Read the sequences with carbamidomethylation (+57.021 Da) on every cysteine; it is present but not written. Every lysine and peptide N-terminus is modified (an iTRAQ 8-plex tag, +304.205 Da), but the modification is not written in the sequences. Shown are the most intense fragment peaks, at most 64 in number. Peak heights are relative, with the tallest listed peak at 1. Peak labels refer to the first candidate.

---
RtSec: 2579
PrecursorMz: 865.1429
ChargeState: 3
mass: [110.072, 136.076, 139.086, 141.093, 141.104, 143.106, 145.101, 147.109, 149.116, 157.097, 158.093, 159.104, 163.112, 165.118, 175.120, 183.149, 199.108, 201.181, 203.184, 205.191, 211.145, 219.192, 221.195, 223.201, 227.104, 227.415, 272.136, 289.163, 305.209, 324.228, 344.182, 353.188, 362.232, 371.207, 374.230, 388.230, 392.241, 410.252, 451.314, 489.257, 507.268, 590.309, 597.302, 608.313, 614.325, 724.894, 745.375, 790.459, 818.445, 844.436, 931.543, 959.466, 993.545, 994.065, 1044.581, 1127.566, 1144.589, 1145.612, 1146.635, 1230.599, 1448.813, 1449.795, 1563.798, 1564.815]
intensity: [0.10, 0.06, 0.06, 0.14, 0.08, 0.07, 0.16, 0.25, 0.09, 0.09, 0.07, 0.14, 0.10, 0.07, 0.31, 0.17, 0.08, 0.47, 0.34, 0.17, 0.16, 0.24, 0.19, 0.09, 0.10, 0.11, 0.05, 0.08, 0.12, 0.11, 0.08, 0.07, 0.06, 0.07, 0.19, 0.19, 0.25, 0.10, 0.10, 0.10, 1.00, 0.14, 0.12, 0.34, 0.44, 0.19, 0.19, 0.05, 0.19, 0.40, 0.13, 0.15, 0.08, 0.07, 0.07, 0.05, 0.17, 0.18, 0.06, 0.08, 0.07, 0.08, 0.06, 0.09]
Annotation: 158.093 y1-NH3; 175.120 y1; 183.149 PI-CO internal; 199.108 TP internal; 211.145 PI internal; 227.104 PE internal; 272.136 y2-NH3; 289.163 y2; 324.228 PIL internal; 371.207 y3-NH3; 388.230 y3; 392.241 b1; 489.257 b2-H2O; 507.268 b2; 590.309 b3-H2O; 597.302 y5-NH3; 608.313 b3; 614.325 y5; 724.894 y10++; 745.375 y6; 790.459 a5; 818.445 b5; 844.436 y7; 931.543 b6; 959.466 y8; 993.545 y15++; 1563.798 y11
Top candidate: SN[Deamidated]TPILVDGKDVMPEVNR - near certain, 99%
PTMs: deamidation on N2; Molecular formula: C98[13C]14H189N29[15N]2O36S; Share of listed intensity explained: 53%; Bonds covered: 14 of 17; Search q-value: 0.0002; Measured neutral mass: 2592.407 Da; Order taken from the database: P4-I5, G9-K10, P14-E15

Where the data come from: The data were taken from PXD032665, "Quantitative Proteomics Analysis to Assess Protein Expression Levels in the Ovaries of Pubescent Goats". Organism of origin: Capra hircus. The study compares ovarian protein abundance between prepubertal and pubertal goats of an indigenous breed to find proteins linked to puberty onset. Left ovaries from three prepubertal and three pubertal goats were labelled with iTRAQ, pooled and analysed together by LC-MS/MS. Conditions of this sample: strain: Anhui white goat; material: ovary; itraq mix: prepubertal and pubertal ovaries. The enzyme used for digestion was trypsin. The instrument used was Q Exactive HF.